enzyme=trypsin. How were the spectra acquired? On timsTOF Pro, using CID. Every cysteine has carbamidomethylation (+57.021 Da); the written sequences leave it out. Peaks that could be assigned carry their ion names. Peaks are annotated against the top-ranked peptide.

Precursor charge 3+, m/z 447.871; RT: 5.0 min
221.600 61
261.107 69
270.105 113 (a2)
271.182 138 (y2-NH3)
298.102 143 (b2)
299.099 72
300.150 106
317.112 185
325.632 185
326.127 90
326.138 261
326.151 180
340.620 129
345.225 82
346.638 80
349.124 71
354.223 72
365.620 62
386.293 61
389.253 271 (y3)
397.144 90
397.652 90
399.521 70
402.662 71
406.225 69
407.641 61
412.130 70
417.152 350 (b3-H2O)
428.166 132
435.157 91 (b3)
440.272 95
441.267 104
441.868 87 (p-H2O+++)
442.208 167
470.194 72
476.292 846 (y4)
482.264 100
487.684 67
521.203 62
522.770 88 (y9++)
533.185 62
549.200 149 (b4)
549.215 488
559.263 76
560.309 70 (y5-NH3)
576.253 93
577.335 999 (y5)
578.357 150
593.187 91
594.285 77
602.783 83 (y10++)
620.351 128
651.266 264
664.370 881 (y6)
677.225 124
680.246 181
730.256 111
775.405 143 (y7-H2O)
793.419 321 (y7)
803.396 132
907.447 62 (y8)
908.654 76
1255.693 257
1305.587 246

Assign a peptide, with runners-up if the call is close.
HCHNESTSTLR
Posterior probability: 99%
Could also be: none close

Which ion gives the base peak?
The peak at m/z 577.335 is assigned to y5, which represents the last 5 residues (TSTLR), charge 1+.

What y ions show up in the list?
y3, y4, y5, y6, y7, y8, y9 and y10.

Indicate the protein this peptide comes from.
E3 ubiquitin-protein ligase MIEL1 (MIEL1, Q8VZK0), residues 40 to 50; number of other genes with the same peptide: 1.

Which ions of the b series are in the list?
b2, b3 and b4.